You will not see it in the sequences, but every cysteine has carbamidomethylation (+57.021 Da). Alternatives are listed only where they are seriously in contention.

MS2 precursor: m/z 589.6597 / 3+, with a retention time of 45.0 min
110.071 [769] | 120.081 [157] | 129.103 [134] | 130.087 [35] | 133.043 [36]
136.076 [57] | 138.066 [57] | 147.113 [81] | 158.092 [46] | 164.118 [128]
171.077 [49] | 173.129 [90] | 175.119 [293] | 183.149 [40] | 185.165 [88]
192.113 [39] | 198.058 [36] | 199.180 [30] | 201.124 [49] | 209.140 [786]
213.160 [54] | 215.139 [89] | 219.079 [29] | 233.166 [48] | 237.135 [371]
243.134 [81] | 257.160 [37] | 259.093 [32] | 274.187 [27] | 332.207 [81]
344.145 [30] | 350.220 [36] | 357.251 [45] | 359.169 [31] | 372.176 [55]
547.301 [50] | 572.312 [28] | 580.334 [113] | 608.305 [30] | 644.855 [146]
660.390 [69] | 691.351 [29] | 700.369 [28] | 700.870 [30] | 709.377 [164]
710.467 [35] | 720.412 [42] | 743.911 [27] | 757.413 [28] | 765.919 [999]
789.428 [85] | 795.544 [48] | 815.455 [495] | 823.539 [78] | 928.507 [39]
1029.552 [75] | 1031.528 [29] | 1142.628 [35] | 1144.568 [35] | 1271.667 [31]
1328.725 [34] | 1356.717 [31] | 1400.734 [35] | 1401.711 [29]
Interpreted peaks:
m/z 175.119: y1
m/z 274.187: y2
m/z 547.301: y4
m/z 660.390: y5
m/z 789.428: y6
m/z 580.334: y9^2
m/z 644.855: y10^2
m/z 709.377: y11^2
m/z 765.919: y12^2
m/z 815.455: y13^2
m/z 237.135: b2
m/z 350.220: b3
m/z 608.305: b5
m/z 158.092: y1-17
m/z 257.160: y2-17
m/z 928.507: y7-17
m/z 1029.552: y8-17
m/z 1142.628: y9-17
m/z 1271.667: y10-17
m/z 700.369: y11-18^2
m/z 700.870: y11-17^2
m/z 757.413: y12-17^2
m/z 332.207: b3-18
m/z 209.140: a2
m/z 185.165: internal VI-28
m/z 213.160: internal VI
m/z 215.139: internal LT
m/z 243.134: internal IE
m/z 259.093: internal EE
m/z 372.176: internal IEE
m/z 110.071: imm. H
m/z 133.043: imm. C(cam)
Plausible peptides: {"HVIEELTRELCLVR": "99%"}
Elemental formula: C76H131N23O23S
Error: +3.6 ppm
Cleavages seen: 10 of 13

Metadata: Sample details: run type: standard. The experiment used HCD for fragmentation. Sample: chemically synthesised peptides.